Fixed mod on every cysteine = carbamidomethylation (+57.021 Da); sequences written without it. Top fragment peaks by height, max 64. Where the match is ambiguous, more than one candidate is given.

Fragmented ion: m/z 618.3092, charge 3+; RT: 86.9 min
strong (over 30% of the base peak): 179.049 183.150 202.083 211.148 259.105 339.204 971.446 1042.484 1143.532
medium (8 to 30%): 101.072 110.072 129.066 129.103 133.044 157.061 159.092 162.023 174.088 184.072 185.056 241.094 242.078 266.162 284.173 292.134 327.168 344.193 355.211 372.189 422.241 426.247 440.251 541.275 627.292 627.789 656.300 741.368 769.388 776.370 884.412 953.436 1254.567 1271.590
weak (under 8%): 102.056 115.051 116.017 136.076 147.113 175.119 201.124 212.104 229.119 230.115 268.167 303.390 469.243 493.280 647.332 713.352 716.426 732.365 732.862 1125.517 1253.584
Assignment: NSGLPIQTASDLDDAAHK (99%)
Modified residues: none; Elemental formula: C77H125N23O30; Intensity explained: 70%
What each peak is:
imm. Q: 101.072
imm. H: 110.072
y1-H2O: 129.103
y1: 147.113
a2: 174.088
b2-H2O: 184.072
b2-NH3: 185.056
int. DL-CO: 201.124
b2: 202.083
int. QT-H2O: 212.104
int. DL: 229.119
int. QT: 230.115
b3-H2O: 241.094
b3-NH3: 242.078
b3: 259.105
y2-H2O: 266.162
int. GLP: 268.167
y2: 284.173
int. PIQ: 339.204
a4: 344.193
y3: 355.211
b4: 372.189
y4: 426.247
int. PIQT: 440.251
b5: 469.243
y5: 541.275
y12-H2O++: 627.292
y12-NH3++: 627.789
y6: 656.300
y14-H2O++: 732.365
y14-NH3++: 732.862
y14++: 741.368
y7: 769.388
y8: 884.412
y9-H2O: 953.436
y9: 971.446
y10: 1042.484
y11-H2O: 1125.517
y11: 1143.532
y12-H2O: 1253.584
y12-NH3: 1254.567
y12: 1271.590

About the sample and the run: This sample is of Drosophila melanogaster origin. Proteolysis was carried out with trypsin. Frag. method: HCD.